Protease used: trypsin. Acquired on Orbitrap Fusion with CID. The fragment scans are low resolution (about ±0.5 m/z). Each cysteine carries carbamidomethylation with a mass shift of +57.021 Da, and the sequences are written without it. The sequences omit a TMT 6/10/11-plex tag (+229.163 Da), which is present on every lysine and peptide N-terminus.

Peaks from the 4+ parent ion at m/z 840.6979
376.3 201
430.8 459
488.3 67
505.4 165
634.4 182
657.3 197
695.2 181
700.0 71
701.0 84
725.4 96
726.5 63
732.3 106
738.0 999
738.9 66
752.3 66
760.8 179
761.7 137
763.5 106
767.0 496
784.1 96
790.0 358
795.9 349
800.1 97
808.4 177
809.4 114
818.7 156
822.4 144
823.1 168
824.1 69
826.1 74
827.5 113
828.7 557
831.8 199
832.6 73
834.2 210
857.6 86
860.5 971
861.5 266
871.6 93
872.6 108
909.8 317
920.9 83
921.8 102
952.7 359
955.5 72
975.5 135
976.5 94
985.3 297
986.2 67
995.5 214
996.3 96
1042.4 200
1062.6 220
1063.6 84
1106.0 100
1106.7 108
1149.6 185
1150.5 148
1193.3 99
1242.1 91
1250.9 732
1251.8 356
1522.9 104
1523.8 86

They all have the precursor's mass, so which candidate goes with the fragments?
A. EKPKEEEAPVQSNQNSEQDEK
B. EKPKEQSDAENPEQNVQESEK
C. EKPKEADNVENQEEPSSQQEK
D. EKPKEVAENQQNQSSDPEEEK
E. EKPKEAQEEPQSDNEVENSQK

D
Matched b and y ions by option: 8 for A, 7 for B, 10 for C, 29 for D and 8 for E.

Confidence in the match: 0.99
Peak annotations:
  376.3 y_1
  505.4 y_2
  634.4 y_3
  763.5 y_4
  860.5 y_5
  430.8 y_5²⁺
  975.5 y_6
  1062.6 y_7
  1149.6 y_8
  700.0 b_6²⁺
  800.1 b_8²⁺
  920.9 b_10²⁺
  985.3 b_11²⁺
  657.3 b_11³⁺
  1042.4 b_12²⁺
  695.2 b_12³⁺
  738.0 b_13³⁺
  767.0 b_14³⁺
  1193.3 b_15²⁺
  795.9 b_15³⁺
  1250.9 b_16²⁺
  834.2 b_16³⁺
  909.8 b_18³⁺
  952.7 b_19³⁺
  872.6 y_13-H2O²⁺
  861.5 y_5 M+1
  976.5 y_6 M+1
  1063.6 y_7 M+1
  1150.5 y_8 M+1